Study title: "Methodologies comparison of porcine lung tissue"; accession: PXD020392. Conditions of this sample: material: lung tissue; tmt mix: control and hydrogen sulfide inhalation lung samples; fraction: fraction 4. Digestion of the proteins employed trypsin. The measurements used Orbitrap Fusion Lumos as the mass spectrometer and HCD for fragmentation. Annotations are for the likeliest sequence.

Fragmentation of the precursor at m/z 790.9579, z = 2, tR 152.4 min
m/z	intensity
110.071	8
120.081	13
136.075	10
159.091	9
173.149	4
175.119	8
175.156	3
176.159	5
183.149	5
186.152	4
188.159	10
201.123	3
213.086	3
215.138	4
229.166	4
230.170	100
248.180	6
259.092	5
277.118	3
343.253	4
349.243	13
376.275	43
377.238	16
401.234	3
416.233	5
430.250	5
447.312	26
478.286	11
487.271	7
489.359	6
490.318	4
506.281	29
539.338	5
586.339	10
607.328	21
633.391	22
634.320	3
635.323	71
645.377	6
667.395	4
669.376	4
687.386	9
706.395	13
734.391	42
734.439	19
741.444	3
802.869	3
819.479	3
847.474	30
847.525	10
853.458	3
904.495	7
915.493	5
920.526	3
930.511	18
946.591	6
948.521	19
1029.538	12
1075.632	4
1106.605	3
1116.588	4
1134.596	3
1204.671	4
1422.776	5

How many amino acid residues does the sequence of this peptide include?
It contains 9 residues.

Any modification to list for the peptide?
Yes; a TMT 6/10/11-plex tag on the N-terminus and a TMT 6/10/11-plex tag on K9.

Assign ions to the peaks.
y_1	376.275
y_2	447.312
y_3	633.391
y_4	734.439
y_5	847.525
y_6	946.591
y_7	1075.632
y_8	1204.671
b_1	377.238
b_2	506.281
b_3	635.323
b_4	734.391
b_5	847.474
b_6	948.521
b_7	1134.596
b_6-18	930.511
b_7-18	1116.588
a_1	349.243
a_2	478.286
a_3	607.328
a_4	706.395
a_5	819.479
a_6	920.526
a_7	1106.605
LT internal	215.138
EE internal	259.092
F immonium	120.081
W immonium	159.091
whole tag	230.170

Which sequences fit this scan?
[TMT6plex]-FEEVLTWAK[TMT6plex]
Estimated probability: 99%
Next best: none

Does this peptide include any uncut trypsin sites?
No site was missed.

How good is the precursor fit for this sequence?
theoretical_mz=790.9581; error=-0.2 ppm.

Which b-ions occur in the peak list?
b1, b2, b3, b4, b5, b6 and b7.

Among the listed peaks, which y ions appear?
y1, y2, y3, y4, y5, y6, y7 and y8.